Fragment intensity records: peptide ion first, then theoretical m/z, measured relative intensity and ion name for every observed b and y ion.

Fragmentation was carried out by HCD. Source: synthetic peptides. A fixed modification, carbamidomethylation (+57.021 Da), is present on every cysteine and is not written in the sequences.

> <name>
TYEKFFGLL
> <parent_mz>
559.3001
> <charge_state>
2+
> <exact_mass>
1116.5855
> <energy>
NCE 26
132.102[0.48] "y1" | 245.186[0.10] "y2" | 265.118[0.32] "b2" |
302.207[0.03] "y3" | 394.161[0.06] "b3" | 437.211[0.01] "b7++" |
449.276[0.03] "y4" | 493.753[0.06] "b8++" | 508.776[0.05] "y8++" |
522.256[0.03] "b4" | 596.344[0.03] "y5" | 669.324[0.06] "b5" |
724.439[0.19] "y6" | 816.393[0.08] "b6" | 853.482[1.00] "y7" |
873.414[0.51] "b7" | 986.498[0.51] "b8" | 1016.545[0.09] "y8"

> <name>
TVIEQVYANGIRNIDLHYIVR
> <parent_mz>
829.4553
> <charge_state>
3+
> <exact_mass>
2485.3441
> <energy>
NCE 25
175.119[0.03] "y1" | 201.123[0.83] "b2" | 314.207[0.28] "b3" |
344.200[0.04] "y5++" | 387.271[0.01] "y3" | 400.742[0.05] "y6++" |
443.250[0.15] "b4" | 458.256[0.01] "y7++" | 550.335[0.04] "y4" |
571.309[0.11] "b5" | 649.870[0.06] "y10++" | 670.377[0.14] "b6" |
672.867[0.03] "b12++" | 687.394[0.04] "y5" | 729.889[0.04] "b13++" |
734.923[0.07] "y12++" | 791.944[0.15] "y13++" | 800.478[0.10] "y6" |
827.463[0.36] "y14++" | 833.440[0.03] "b7" | 843.944[0.02] "b15++" |
900.486[0.06] "b16++" | 904.477[0.01] "b8" | 908.995[1.00] "y15++" |
915.505[0.09] "y7" | 958.529[0.54] "y16++" | 1018.520[0.02] "b9" |
1022.558[0.67] "y17++" | 1087.079[0.82] "y18++" | 1143.621[0.83] "y19++" |
1188.626[0.02] "b11"

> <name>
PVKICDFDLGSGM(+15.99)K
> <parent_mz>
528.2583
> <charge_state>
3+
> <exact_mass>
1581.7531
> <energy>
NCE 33
147.113[0.13] "y1" | 197.128[0.18] "b2" | 294.148[0.07] "y2" |
299.673[0.03] "b5++" | 304.657[0.07] "y6++" | 325.223[0.08] "b3" |
351.170[0.12] "y3" | 357.186[0.28] "b6++" | 430.720[0.13] "b7++" |
438.202[0.18] "y4" | 438.307[0.10] "b4" | 488.234[0.79] "b8++" |
495.223[1.00] "y5" | 544.776[0.04] "b9++" | 598.338[0.10] "b5" |
608.307[0.41] "y6" | 645.313[0.02] "b12++" | 693.823[0.14] "y12++" |
713.365[0.16] "b6" | 723.334[0.31] "y7" | 743.357[0.12] "y13++" |
860.433[0.05] "b7" | 870.403[0.06] "y8" | 975.460[0.26] "b8" |
985.430[0.03] "y9" | 1145.460[0.03] "y10" | 1258.544[0.02] "y11"

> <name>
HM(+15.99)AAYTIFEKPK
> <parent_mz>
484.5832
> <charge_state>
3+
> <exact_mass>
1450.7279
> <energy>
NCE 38
147.113[0.65] "y1" | 214.092[0.03] "b4++" | 244.166[1.00] "y2" |
285.102[0.31] "b2" | 324.689[0.05] "y5++" | 346.147[0.06] "b6++" |
356.139[0.27] "b3" | 372.261[0.29] "y3" | 427.176[0.68] "b4" |
501.303[0.24] "y4" | 590.239[0.42] "b5" | 648.372[0.58] "y5" |
691.287[0.18] "b6" | 761.456[0.12] "y6"

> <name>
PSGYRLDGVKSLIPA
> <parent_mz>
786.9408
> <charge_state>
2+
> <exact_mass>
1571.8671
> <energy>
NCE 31
185.092[0.04] "b2" | 187.108[1.00] "y2" | 242.114[0.01] "b3" |
300.192[0.07] "y3" | 423.709[0.01] "b8++" | 473.243[0.01] "b9++" |
537.291[0.15] "b10++" | 561.278[0.02] "b5" | 580.807[0.26] "b11++" |
637.349[0.64] "b12++" | 674.362[0.02] "b6" | 693.891[0.97] "b13++" |
738.414[0.01] "y14++" | 742.417[0.04] "b14++" | 784.493[0.01] "y8" |
789.389[0.16] "b7" | 846.410[0.03] "b8" | 945.479[0.29] "b9" |
1073.574[0.11] "b10" | 1160.606[0.02] "b11" | 1273.690[0.07] "b12" |
1386.774[0.33] "b13"

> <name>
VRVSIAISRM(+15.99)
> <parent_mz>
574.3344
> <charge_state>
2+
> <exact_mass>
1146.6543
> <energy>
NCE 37
166.053[1.00] "y1" | 256.177[0.26] "b2" | 355.245[0.05] "b3" |
491.811[0.27] "b9++" | 555.361[0.11] "b5" | 593.308[0.08] "y5" |
626.398[0.49] "b6" | 706.392[0.06] "y6" | 739.482[0.32] "b7" |
793.424[0.12] "y7" | 826.515[0.19] "b8" | 892.492[0.10] "y8"

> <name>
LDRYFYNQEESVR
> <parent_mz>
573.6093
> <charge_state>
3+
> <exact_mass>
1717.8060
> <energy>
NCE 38
175.119[0.65] "y1" | 229.118[0.05] "b2" | 274.187[0.16] "y2" |
348.179[0.01] "b5++" | 361.219[0.77] "y3" | 385.219[0.38] "b3" |
486.732[0.02] "b7++" | 490.262[1.00] "y4" | 548.283[0.21] "b4" |
550.762[0.01] "b8++" | 619.305[0.72] "y5" | 695.351[0.60] "b5" |
745.855[0.02] "y11++" | 747.363[0.29] "y6" | 803.368[0.04] "y12++" |
858.414[0.25] "b6" | 861.406[0.15] "y7" | 972.457[0.20] "b7" |
1024.469[0.03] "y8" | 1100.516[0.02] "b8"

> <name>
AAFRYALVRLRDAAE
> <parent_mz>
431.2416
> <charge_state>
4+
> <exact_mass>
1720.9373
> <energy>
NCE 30
143.081[0.04] "b2" | 148.060[0.04] "y1" | 219.098[0.01] "y2" |
223.629[0.01] "b4++" | 305.161[0.01] "b5++" | 415.728[0.01] "y7++" |
446.251[0.01] "b4" | 465.262[0.01] "y8++" | 478.272[0.07] "y12+++" |
478.277[0.07] "b12+++" | 501.956[0.03] "b13+++" | 521.804[0.04] "y9++" |
525.635[0.01] "b14+++" | 527.295[0.90] "y13+++" | 550.974[1.00] "y14+++" |
557.322[0.03] "y10++" | 561.263[0.01] "y5" | 609.314[0.01] "b5" |
638.854[0.06] "y11++" | 674.347[0.01] "y6" | 680.352[0.01] "b6" |
752.431[0.01] "b13++"

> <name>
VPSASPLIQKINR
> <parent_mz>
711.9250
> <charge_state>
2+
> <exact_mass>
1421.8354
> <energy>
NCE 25
175.119[0.05] "y1" | 197.128[0.09] "b2" | 284.160[0.03] "b3" |
289.162[0.04] "y2" | 355.198[0.08] "b4" | 402.246[0.04] "y3" |
442.230[0.16] "b5" | 491.314[0.10] "y8++" | 530.341[0.03] "y4" |
534.830[0.07] "y9++" | 570.348[0.07] "y10++" | 613.864[0.11] "y11++" |
624.869[0.01] "b12++" | 652.366[0.02] "b7" | 658.399[0.09] "y5" |
662.391[1.00] "y12++" | 765.451[0.03] "b8" | 771.484[0.04] "y6" |
884.568[0.03] "y7" | 893.509[0.01] "b9" | 981.620[0.50] "y8" |
1021.604[0.01] "b10" | 1068.652[0.16] "y9" | 1134.688[0.01] "b11" |
1139.690[0.05] "y10" | 1226.722[0.19] "y11" | 1248.731[0.02] "b12" |
1323.774[0.02] "y12"

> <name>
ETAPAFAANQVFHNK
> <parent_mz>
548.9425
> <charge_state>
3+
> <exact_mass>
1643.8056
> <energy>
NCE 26
147.113[0.02] "y1" | 231.098[0.03] "b2" | 261.156[0.06] "y2" |
398.215[0.07] "y3" | 443.730[0.02] "y7++" | 479.249[0.08] "y8++" |
514.767[0.16] "y9++" | 545.283[0.13] "y4" | 588.301[0.34] "y10++" |
623.820[0.28] "y11++" | 644.352[0.07] "y5" | 672.346[1.00] "y12++" |
707.865[0.24] "y13++" | 772.410[0.03] "y6" | 886.453[0.09] "y7" |
957.490[0.06] "y8" | 1028.527[0.07] "y9"

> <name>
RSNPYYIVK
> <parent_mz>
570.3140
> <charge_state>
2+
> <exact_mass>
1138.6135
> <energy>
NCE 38
147.113[0.41] "y1" | 228.122[0.06] "b4++" | 244.140[0.01] "b2" |
246.181[0.26] "y2" | 309.653[0.09] "b5++" | 358.183[0.48] "b3" |
359.265[0.03] "y3" | 391.185[0.03] "b6++" | 455.236[0.05] "b4" |
522.329[0.01] "y4" | 618.299[0.66] "b5" | 781.363[1.00] "b6" |
894.447[0.35] "b7" | 983.520[0.01] "y8" | 993.515[0.05] "b8"